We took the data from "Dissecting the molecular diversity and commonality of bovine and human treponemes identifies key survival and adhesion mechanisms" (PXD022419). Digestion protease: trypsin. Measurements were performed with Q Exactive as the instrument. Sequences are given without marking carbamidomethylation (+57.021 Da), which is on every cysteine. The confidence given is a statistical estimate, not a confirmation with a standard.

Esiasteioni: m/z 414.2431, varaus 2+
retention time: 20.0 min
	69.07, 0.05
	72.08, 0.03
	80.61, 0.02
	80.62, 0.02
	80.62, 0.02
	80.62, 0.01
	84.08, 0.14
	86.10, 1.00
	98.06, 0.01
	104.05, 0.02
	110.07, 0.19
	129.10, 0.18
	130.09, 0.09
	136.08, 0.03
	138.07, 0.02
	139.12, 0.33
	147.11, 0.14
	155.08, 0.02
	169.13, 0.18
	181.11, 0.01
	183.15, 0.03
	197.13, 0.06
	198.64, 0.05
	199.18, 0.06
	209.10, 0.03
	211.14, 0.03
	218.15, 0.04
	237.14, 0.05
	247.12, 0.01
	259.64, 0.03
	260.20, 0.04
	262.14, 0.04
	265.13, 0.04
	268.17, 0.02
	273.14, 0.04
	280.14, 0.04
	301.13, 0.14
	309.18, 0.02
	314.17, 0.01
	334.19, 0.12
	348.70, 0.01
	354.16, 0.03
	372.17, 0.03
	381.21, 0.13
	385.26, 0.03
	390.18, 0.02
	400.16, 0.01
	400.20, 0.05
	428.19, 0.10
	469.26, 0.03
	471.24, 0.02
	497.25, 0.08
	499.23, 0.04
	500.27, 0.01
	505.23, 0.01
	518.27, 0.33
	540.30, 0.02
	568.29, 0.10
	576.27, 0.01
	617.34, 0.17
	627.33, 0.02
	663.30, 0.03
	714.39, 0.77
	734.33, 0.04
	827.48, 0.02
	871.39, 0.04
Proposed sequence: IPVHYAK
Confidence in the match: almost certain
Alternatives: n/a
Modified residues: none
Elemental formula: C40H62N10O9
Calculated mass: 826.4701 Da
Error: +1.8 ppm
Intensity explained: 76%
Bond coverage: 6 of 6
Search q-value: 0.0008
Order not shown by the fragments: none
Marked peaks: imm(V) = 72.08; imm(K-NH3) = 84.08; imm(L/I) = 86.10; imm(H) = 110.07; y1-H2O = 129.10; y1-NH3 = 130.09; imm(Y) = 136.08; y1 = 147.11; PV-CO internal = 169.13; a2 = 183.15; PV internal = 197.13; b2 = 211.14; y2 = 218.15; VH internal = 237.14; y4^2 = 259.64; HY-CO internal = 273.14; HY internal = 301.13; y5^2 = 309.18; PVH internal = 334.19; HYA internal = 372.17; y3 = 381.21; VHY internal = 400.20; VHYA internal = 471.24; PVHY internal = 497.25; y4 = 518.27; PVHYA internal = 568.29; y5 = 617.34; y6 = 714.39; precursor = 827.48
Apparently also in the isolation window: LLAAHASAAGDDK/3 at m/z 413.88, with y2 = 262.14; y5 = 505.23; y6 = 576.27; y7 = 663.30; y8 = 734.33; y9 = 871.39